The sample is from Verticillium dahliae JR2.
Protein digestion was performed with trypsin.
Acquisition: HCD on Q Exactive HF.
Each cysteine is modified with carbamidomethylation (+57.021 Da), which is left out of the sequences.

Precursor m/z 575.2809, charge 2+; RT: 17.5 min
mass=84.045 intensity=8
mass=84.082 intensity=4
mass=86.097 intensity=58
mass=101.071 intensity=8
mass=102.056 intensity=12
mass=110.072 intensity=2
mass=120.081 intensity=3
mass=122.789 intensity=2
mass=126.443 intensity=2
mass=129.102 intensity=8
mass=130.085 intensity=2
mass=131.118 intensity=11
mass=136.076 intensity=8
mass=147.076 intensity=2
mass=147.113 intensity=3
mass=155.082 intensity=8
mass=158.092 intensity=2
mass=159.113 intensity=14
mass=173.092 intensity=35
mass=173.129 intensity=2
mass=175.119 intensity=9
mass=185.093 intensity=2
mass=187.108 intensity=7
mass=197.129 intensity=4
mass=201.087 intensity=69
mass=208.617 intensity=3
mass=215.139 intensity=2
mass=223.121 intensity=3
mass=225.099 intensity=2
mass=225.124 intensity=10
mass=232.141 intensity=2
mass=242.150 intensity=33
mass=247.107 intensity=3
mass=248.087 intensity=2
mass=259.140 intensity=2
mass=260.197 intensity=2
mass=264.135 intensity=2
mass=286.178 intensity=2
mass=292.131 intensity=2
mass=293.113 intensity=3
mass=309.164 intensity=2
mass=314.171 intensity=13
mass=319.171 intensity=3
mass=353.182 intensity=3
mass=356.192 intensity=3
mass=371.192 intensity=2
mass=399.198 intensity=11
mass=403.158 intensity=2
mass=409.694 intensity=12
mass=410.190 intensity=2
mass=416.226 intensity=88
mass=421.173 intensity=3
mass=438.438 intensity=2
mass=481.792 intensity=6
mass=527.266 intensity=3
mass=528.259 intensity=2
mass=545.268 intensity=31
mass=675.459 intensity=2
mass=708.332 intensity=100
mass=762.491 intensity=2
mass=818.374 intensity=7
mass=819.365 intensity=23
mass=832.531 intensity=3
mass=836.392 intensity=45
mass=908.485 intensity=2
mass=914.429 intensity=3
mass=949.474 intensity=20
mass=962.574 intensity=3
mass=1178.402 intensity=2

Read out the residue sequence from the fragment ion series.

The precursor's neutral mass is 1148.547 Da, given m/z 575.2809 and charge 2+.

y series, read from the C-terminus, starting from water plus a proton (19.018):
y1 175.119: +156.101 = R
y2 232.141: +57.022 = G
y3 319.171: +87.030 = S
y4 416.226: +97.055 = P
y5 545.268: +129.042 = E
y6 708.332: +163.064 = Y
y7 836.392: +128.060 = Q
y8 949.474: +113.082 = L/I
MH+ exceeds the last y ion by 200.08, corresponding to a gap that may be A + E (this step gives no order)

b ions, from the N-terminus, starting at a proton (1.007):
b2 201.087: +200.080 = a gap that may be A + E (this step gives no order)
b3 314.171: +113.084 = L/I

What the steps support is (200.080 Da)LQYEPSGR; they leave the rest open. I and L are not distinguished.

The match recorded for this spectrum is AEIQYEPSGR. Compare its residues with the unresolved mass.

- AE: calculated 200.080, observed 200.080
The whole peptide comes to 1148.546 Da, against 1148.547 measured.

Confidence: 99%
Fragment matches: 175.119 = y1; 232.141 = y2; 319.171 = y3; 416.226 = y4; 545.268 = y5; 708.332 = y6; 836.392 = y7; 949.474 = y8; 201.087 = b2; 314.171 = b3; 158.092 = y1-NH3; 399.198 = y4-NH3; 264.135 = y5-H2O^2; 818.374 = y7-H2O; 819.365 = y7-NH3; 409.694 = y7-H2O^2; 410.190 = y7-NH3^2; 173.092 = a2; 286.178 = a3; 185.093 = internal-PS; 242.150 = internal-IQ; 292.131 = internal-QY; 293.113 = internal-YE; 353.182 = internal-EIQ-H2O; 371.192 = internal-EIQ; 421.173 = internal-QYE; 84.045 = E-H2O immonium; 86.097 = L/I immonium; 101.071 = Q immonium; 102.056 = E immonium; 136.076 = Y immonium